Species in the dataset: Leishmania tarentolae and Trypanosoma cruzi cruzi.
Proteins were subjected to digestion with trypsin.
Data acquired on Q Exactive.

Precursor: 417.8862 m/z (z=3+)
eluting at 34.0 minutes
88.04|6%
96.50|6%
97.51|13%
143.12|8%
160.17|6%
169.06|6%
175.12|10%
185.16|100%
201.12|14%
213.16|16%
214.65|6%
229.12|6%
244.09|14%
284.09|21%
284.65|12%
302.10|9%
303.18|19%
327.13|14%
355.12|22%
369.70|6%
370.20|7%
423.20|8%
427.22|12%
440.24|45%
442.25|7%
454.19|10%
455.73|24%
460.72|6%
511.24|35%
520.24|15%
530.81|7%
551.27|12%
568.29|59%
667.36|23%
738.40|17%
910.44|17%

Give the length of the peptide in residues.
Residues: 11.

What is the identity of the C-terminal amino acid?
R, arginine.

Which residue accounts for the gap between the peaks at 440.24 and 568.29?
It works out to 128.05, which fits glutamine (Q) (residue mass 128.06).

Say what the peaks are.
88.04: imm. D
175.12: y(1)
185.16: a(2)
201.12: internal-VE-CO
213.16: b(2)
229.12: internal-VE
244.09: internal-GDA
284.09: internal-EGD-H2O
284.65: y(4)(2+)
302.10: internal-EGD
303.18: y(2)
369.70: y(6)(2+)
423.20: y(3)-NH3
427.22: y(7)(2+)
440.24: y(3)
455.73: y(8)(2+)
511.24: y(9)-H2O(2+)
520.24: y(9)(2+)
551.27: y(4)-NH3
568.29: y(4)
667.36: y(5)
738.40: y(6)
910.44: y(8)

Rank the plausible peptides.
LVEGDAVQHQR, 99%

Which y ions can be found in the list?
y1, y2, y3, y4, y5, y6, y7, y8 and y9.

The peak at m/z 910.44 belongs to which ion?
m/z 910.44 = y(8); the last 8 residues (GDAVQHQR), charge 1+.